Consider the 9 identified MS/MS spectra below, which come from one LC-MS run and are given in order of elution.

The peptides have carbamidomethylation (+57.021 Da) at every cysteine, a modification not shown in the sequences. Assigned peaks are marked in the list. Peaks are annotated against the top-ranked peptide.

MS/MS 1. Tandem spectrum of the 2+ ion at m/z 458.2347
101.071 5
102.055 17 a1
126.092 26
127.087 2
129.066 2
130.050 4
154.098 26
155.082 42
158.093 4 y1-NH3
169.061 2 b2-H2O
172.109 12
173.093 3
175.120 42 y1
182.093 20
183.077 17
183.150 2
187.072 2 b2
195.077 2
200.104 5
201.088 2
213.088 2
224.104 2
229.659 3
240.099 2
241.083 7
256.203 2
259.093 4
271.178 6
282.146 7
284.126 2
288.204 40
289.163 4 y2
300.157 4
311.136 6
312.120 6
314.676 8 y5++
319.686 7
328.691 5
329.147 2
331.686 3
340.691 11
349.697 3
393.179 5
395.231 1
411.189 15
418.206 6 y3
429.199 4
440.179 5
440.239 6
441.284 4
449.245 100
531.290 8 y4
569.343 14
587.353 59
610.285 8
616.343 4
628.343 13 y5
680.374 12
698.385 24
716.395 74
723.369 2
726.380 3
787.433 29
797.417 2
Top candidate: EGTPLENR (prob. 0.90)
Protein: ADP-ribosylation factor GTPase-activating protein GCS1 (GCS1, P35197); Stretches of unproven order: E1-G2

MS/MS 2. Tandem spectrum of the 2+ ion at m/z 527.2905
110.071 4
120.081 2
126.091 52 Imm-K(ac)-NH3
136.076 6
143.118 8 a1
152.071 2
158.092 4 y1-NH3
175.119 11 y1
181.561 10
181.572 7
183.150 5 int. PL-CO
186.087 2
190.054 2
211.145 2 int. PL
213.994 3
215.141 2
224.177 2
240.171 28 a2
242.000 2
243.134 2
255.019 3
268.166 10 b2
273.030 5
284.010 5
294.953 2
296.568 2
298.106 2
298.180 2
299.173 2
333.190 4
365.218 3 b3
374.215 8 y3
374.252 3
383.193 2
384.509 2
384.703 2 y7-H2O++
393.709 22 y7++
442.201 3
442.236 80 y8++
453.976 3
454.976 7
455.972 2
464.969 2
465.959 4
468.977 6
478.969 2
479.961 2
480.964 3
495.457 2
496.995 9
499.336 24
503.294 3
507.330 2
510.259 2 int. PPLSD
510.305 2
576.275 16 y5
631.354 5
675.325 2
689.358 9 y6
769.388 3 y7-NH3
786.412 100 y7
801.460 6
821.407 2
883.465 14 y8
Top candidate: K[+42.0106]PPLSDAQR (prob. 0.99)
Protein: Nuclear polyadenylated RNA-binding protein 3 (NAB3, P38996); Stretches of unproven order: S5-D6, A7-Q8

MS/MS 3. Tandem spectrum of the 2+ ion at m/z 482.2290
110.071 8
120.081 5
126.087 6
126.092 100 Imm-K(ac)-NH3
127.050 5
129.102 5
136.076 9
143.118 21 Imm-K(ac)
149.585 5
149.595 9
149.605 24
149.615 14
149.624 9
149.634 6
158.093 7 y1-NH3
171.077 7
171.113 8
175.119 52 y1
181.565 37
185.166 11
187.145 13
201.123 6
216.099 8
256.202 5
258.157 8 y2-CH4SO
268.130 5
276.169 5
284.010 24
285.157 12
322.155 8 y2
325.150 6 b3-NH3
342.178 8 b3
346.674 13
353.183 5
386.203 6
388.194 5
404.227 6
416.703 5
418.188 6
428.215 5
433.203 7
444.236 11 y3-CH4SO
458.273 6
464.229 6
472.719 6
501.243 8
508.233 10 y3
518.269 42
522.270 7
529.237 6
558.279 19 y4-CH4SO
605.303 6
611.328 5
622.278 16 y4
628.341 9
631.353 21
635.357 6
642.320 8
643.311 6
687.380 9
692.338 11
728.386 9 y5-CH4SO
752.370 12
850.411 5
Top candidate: GNK[+42.0106]NWM[+15.9949]R (prob. 0.85) / anything else (prob. 0.15)
Protein: Glutamate synthase [NADH] (GLT1, Q12680); Stretches of unproven order: G1-K3

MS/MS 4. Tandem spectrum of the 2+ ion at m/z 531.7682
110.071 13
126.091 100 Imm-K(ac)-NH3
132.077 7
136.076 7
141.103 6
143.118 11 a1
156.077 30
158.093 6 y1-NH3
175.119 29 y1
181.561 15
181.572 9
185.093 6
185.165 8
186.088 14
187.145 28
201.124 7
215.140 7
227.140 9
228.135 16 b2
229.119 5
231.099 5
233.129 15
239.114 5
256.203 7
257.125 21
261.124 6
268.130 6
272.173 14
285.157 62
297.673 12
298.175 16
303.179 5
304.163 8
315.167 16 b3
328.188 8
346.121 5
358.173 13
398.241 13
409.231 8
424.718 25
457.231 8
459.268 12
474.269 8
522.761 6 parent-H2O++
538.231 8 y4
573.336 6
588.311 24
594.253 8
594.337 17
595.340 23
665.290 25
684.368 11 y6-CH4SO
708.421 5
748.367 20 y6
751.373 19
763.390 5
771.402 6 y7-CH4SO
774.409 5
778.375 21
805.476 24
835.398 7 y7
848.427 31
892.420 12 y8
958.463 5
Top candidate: K[+42.0106]GSPLTM[+15.9949]DR (prob. 0.90)
Protein: Actin-related protein 2/3 complex subunit 2 (ARC35, P53731); Stretches of unproven order: P4-L5, T6-D8

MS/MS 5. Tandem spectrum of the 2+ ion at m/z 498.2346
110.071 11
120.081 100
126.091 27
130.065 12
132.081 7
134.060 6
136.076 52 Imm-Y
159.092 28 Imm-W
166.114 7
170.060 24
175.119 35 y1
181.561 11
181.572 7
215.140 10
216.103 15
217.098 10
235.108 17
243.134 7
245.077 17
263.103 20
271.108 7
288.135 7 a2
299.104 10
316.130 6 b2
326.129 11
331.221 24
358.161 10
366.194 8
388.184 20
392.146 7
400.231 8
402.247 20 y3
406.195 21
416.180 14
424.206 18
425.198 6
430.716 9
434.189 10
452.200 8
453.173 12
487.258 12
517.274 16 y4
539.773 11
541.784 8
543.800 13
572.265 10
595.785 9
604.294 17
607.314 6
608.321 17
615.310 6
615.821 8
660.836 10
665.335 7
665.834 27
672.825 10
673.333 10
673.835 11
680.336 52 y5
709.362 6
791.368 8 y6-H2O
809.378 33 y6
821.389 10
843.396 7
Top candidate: WEYDLNR (prob. 0.98)
Protein: Spindle pole body assembly component MPS3 (MPS3, P47069); Stretches of unproven order: L5-N6

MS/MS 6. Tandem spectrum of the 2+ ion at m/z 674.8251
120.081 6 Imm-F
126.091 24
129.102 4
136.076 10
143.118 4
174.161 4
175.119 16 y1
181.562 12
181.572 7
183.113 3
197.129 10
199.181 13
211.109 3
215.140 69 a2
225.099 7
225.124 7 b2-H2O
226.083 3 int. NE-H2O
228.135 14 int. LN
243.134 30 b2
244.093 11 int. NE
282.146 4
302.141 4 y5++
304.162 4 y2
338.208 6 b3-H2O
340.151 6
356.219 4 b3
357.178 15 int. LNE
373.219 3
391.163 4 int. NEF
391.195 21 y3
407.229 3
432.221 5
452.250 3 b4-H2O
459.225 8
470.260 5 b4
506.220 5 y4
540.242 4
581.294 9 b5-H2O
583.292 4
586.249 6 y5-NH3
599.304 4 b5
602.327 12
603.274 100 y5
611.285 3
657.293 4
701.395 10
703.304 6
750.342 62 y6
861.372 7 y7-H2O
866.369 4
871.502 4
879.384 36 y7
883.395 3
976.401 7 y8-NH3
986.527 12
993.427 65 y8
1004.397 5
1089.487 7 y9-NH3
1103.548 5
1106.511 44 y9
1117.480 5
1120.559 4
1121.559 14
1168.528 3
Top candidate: EILNEFPDSER (prob. 0.99)
Protein: Nucleoporin NUP145 (NUP145, P49687); Stretches of unproven order: E1-I2

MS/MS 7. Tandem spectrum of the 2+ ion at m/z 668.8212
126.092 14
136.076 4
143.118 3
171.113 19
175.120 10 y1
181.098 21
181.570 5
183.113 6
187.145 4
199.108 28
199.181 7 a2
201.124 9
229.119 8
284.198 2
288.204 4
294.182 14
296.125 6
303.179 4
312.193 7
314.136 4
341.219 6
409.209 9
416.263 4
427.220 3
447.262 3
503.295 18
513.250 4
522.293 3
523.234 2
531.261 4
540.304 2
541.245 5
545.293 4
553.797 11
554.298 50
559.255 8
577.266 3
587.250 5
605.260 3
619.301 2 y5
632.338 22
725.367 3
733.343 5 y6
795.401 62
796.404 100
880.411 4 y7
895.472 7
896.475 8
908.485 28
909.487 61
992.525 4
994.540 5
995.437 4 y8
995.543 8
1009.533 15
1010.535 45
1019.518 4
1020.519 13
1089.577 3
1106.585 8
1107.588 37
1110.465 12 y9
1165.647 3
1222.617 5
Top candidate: LLDDFNCGLNR (prob. 0.90)
Protein: Membrane-anchored lipid-binding protein LAM5 (LAM5, P43560); Stretches of unproven order: C7-N10
Apparently also in the isolation window: LDPTIYESIQR (2+, m/z 667.85): b2 229.119, y2 303.179, y3 416.263, b4 427.220, y4 503.295, b5 540.304, y5 632.338, y6 795.401, y7 908.485, y8 1009.533, y9 1106.585

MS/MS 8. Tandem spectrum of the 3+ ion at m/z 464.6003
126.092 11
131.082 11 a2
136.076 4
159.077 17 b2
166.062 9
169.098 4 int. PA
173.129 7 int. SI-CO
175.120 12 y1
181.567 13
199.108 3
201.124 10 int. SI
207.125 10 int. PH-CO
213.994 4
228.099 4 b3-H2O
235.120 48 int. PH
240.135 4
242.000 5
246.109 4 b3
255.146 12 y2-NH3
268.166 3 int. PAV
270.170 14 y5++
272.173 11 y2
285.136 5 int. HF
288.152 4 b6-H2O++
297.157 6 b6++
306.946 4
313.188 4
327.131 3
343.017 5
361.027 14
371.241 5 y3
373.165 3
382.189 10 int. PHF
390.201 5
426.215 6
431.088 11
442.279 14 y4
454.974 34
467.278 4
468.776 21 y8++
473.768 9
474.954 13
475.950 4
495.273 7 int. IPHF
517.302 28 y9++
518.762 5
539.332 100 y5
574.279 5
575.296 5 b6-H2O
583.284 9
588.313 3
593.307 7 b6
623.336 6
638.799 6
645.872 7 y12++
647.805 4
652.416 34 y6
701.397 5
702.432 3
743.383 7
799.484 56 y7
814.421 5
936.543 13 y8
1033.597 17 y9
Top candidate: TGSIPHFLPAVPR (prob. 0.99)
Protein: Putative uncharacterized protein YHR045W (YHR045W, P38775); Stretches of unproven order: none

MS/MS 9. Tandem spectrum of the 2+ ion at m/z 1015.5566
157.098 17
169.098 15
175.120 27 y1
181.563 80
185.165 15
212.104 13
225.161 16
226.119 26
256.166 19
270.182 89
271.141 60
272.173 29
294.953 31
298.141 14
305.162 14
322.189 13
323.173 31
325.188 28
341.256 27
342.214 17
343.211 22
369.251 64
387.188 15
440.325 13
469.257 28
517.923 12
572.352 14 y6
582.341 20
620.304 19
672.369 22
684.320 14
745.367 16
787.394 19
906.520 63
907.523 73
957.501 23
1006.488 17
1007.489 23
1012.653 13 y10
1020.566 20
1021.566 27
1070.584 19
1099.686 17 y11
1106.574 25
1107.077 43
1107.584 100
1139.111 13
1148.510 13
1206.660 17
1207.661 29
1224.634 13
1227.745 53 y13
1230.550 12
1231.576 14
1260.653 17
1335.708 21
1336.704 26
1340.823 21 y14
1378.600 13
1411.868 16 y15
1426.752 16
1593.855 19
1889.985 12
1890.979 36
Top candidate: DGGLEM[+15.9949]ALGASTLLLGAGVIR (prob. 0.90)
Protein: TMEM14 protein homolog YJR085C (YJR085C, P47131); Stretches of unproven order: D1-M6, G9-A10, T12-L15, G16-I20

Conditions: Material from Saccharomyces cerevisiae was analysed. Recorded for this sample: material: cells; medium: medium lacking leucine and uracil. Peptides were generated by digestion with trypsin. Instrument: Orbitrap Eclipse, HCD.